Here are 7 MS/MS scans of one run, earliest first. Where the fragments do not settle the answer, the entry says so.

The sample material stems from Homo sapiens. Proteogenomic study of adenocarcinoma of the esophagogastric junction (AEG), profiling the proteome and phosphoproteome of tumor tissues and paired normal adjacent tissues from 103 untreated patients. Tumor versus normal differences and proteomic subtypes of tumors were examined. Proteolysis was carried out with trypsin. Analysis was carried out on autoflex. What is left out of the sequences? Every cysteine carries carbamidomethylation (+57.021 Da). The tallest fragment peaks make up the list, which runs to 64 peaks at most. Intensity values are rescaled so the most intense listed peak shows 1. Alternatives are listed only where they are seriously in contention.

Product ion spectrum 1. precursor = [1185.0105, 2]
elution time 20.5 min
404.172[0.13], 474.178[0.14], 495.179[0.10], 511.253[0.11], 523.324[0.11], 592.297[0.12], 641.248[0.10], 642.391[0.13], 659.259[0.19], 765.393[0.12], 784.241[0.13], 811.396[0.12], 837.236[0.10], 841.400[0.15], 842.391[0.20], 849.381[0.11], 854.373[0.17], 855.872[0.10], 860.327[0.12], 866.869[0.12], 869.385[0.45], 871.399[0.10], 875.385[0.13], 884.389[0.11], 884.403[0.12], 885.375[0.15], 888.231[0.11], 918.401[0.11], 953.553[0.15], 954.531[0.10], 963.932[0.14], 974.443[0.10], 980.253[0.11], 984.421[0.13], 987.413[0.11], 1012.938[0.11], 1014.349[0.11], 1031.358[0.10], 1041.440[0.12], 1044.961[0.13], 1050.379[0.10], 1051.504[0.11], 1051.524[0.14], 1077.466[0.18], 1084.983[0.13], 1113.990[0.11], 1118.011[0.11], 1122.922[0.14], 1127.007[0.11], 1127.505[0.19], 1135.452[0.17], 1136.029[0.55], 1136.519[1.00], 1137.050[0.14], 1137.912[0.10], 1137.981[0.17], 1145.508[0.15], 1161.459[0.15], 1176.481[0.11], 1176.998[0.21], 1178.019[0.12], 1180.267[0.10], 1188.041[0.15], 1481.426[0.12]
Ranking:
#1 SGAEEQGPIDGPSKS[Phospho]GAEEQTSK (70%)
#2 SGAEEQGPIDGPS[Phospho]KSGAEEQTSK (20%)
#3 SGAEEQGPIDGPSKSGAEEQTS[Phospho]K (5%)
Too few site-determining ions to place the modification firmly.
Fragment ions for the leading candidate: p-H3PO4²⁺ (1136.03), b9 (869.39), b7 (659.26), y20²⁺ (1077.47), a9 (841.40), y19-H3PO4²⁺ (963.93), b5 (474.18), y17-H2O²⁺ (875.39), b10 (984.42), y5 (592.30), b11 (1041.44), p-NH3²⁺ (1176.48), y9-H3PO4 (918.40), y8 (849.38), y17²⁺ (884.39), y19²⁺ (1012.94), y16²⁺ (855.87), b7-H2O (641.25)

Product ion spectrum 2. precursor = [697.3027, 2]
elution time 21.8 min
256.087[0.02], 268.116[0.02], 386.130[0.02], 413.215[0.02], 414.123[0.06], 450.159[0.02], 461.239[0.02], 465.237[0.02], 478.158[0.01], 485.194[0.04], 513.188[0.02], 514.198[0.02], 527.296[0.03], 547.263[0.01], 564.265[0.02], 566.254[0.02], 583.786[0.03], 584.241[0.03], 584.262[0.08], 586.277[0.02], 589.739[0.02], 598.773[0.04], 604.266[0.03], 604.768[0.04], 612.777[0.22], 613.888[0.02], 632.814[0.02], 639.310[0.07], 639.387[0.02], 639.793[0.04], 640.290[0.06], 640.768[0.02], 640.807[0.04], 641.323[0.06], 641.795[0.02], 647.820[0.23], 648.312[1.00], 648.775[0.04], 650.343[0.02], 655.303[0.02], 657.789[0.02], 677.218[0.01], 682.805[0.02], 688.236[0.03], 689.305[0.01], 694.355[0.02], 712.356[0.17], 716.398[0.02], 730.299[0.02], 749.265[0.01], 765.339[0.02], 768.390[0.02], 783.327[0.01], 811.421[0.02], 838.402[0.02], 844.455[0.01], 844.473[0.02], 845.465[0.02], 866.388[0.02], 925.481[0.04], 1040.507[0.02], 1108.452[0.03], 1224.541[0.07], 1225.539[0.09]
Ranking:
#1 VS[Phospho]SDNVADLHEK (90%)
#2 VSS[Phospho]DNVADLHEK (10%)
Too few site-determining ions to place the modification firmly.
Fragment ions for the leading candidate: p-H3PO4²⁺ (648.31), y6 (712.36), b6-H3PO4 (584.26), y5 (641.32), b5-H3PO4 (485.19), y11-H3PO4²⁺ (598.77), y8 (925.48), y3 (413.22), y7 (811.42), y9 (1040.51), y10²⁺ (564.27), b7-H3PO4 (655.30), y6-H2O (694.36)

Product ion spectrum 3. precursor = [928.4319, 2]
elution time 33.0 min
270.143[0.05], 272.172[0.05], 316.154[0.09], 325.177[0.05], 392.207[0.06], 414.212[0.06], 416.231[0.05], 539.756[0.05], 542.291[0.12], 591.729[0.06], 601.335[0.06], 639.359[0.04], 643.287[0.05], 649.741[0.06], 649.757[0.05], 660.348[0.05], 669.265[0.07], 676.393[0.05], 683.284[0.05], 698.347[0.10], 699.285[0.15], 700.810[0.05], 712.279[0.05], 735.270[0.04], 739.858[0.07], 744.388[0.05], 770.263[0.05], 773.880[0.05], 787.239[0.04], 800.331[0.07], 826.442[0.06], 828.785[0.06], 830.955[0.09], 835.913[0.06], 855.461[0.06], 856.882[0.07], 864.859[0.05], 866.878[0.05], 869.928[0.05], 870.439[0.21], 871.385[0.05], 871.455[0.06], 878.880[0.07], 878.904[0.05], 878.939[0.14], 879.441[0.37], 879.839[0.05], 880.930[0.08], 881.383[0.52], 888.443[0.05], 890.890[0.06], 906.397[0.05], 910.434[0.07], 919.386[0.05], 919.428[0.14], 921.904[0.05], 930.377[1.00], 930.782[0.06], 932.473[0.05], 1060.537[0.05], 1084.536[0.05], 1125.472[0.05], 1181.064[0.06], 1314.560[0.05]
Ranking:
#1 KVDAQSS[Phospho]AGEEDVLLSK (40%)
#2 KVDAQS[Phospho]SAGEEDVLLSK (15%)
#3 another sequence or form (45%)
Too few site-determining ions to place the modification firmly.
Fragment ions for the leading candidate: p-H3PO4²⁺ (879.44), p-H2O²⁺ (919.43), b5 (542.29), b7-H3PO4 (698.35), b11²⁺ (591.73), y10 (1060.54), y12 (1314.56)

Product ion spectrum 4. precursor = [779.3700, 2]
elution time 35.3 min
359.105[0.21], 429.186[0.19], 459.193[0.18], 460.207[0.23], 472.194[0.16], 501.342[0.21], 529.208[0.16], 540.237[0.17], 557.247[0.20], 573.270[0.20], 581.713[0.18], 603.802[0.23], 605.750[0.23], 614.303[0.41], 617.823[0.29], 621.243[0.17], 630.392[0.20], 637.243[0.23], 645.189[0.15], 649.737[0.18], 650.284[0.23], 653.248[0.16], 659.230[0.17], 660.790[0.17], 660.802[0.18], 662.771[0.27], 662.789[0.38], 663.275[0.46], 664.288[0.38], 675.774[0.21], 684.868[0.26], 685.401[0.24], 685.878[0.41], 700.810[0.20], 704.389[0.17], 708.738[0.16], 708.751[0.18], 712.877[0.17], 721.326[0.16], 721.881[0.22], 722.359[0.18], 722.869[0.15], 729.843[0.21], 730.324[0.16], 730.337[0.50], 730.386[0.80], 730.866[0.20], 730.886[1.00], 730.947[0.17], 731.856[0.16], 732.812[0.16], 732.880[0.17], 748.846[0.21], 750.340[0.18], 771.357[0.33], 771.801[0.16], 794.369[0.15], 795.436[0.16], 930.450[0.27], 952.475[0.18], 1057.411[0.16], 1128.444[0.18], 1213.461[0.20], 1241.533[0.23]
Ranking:
#1 KS[Phospho]CSDTALNAIVAK (20%)
#2 KSCS[Phospho]DTALNAIVAK (20%)
#3 KSCSDT[Phospho]ALNAIVAK (15%)
#4 another sequence or form (45%)
Too few site-determining ions to place the modification firmly.
Fragment ions for the leading candidate: p-H3PO4²⁺ iso1 (730.89), p-H3PO4²⁺ (730.39), b11 (1241.53), y5 (501.34), b10 (1128.44), b9 (1057.41), b9²⁺ (529.21)

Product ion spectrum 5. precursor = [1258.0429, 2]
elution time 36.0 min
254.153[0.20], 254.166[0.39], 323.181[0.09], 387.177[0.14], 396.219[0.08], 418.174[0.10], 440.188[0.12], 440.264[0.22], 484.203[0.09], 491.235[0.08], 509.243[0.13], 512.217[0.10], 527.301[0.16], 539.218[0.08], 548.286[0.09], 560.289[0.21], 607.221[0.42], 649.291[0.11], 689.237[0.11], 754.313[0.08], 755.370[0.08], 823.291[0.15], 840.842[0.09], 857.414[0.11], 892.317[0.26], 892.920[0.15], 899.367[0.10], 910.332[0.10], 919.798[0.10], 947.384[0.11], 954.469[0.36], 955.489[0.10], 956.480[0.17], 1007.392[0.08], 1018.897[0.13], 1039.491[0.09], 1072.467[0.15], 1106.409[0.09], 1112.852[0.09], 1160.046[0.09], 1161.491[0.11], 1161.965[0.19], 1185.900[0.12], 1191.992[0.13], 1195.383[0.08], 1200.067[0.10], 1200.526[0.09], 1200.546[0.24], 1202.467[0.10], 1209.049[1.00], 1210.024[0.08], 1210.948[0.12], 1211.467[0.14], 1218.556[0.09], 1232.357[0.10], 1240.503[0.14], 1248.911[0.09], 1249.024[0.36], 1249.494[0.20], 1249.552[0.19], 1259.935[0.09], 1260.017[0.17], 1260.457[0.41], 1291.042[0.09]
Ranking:
#1 RPS[Phospho]ADSESPGTPSPDGAAWEPPAR (90%)
Fragment ions: p-H3PO4²⁺ (1209.05), b5 (607.22), b2 (254.17), y9 (954.47), p-H2O²⁺ (1249.02), b8-H2O (892.32), y4 (440.26), p-NH3²⁺ (1249.55), b23-H2O²⁺ (1161.97), b7 (823.29), b5-H3PO4 (509.24), b8 (910.33), b3-H3PO4 (323.18), y6 (755.37), b9 (1007.39)

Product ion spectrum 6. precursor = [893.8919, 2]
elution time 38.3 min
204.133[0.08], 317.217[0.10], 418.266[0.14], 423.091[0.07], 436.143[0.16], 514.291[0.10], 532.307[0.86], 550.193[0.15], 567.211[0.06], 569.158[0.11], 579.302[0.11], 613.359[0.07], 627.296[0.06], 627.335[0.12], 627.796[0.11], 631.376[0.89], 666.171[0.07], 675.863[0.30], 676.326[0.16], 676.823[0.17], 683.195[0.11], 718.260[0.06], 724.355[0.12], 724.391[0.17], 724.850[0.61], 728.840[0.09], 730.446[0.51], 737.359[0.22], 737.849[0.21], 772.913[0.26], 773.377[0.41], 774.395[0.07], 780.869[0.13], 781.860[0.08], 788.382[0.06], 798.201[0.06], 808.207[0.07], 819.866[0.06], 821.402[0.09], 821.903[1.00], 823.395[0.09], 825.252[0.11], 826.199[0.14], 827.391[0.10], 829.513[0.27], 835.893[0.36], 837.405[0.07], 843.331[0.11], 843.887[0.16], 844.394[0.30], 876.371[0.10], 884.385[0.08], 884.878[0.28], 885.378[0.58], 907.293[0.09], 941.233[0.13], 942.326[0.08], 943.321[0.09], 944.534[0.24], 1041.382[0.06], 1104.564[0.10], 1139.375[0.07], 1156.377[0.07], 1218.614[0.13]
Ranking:
#1 QSS[Phospho]GENCDVVVNTLGK (65%)
#2 QS[Phospho]SGENCDVVVNTLGK (35%)
Too few site-determining ions to place the modification firmly.
Fragment ions for the leading candidate: y6 (631.38), y5 (532.31), p-NH3²⁺ (885.38), y7 (730.45), p-H2O²⁺ (884.88), y8 (829.51), y9 (944.53), y14-H3PO4²⁺ (737.36), y4 (418.27), b7-NH3 (826.20), y15-H3PO4²⁺ (780.87), y11 (1218.61), b8-NH3 (941.23), b6 (683.20), b5 (569.16), y3 (317.22), y10 (1104.56), y5-H2O (514.29), y2 (204.13), b6-NH3 (666.17), b4-NH3 (423.09), b10-NH3 (1139.38), y6-H2O (613.36), b10 (1156.38)

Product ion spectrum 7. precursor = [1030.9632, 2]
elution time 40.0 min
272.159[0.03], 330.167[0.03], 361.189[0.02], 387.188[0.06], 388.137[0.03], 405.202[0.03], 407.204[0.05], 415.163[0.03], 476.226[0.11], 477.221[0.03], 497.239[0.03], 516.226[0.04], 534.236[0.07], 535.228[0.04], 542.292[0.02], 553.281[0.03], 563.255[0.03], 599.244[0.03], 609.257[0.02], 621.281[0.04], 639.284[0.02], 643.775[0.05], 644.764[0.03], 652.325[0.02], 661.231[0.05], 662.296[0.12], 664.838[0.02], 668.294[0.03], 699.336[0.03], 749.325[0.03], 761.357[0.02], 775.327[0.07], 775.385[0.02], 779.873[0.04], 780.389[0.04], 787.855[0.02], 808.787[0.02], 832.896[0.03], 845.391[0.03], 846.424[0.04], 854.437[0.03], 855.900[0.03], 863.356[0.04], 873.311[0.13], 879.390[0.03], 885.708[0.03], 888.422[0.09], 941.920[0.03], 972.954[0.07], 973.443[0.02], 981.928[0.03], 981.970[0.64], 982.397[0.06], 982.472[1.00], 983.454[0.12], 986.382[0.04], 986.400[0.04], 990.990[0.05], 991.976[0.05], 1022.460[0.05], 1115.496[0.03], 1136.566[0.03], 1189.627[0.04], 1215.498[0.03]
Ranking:
#1 RSYSS[Phospho]PDITQAIQEEEK (55%)
#2 RSYS[Phospho]SPDITQAIQEEEK (40%)
Too few site-determining ions to place the modification firmly.
Fragment ions for the leading candidate: p-H3PO4²⁺ iso1 (982.47), p-H3PO4²⁺ (981.97), b7 (873.31), y5 (662.30), b4-H2O (476.23), b8-H3PO4 (888.42), y4 (534.24), b7-H3PO4 (775.33), y3-H2O (387.19), b11²⁺ (643.78), b3 (407.20), p-NH3²⁺ (1022.46), b5 (661.23), b8 (986.40), b14-H3PO4²⁺ (779.87), y7 (846.42), y4-H2O (516.23), b9-H2O²⁺ (535.23), int. DIT (330.17), b10 (1215.50), int. EEE (388.14), y3 (405.20), b10-H2O²⁺ (599.24), b5-H3PO4 (563.26), y6 (775.39), y11²⁺ (652.33)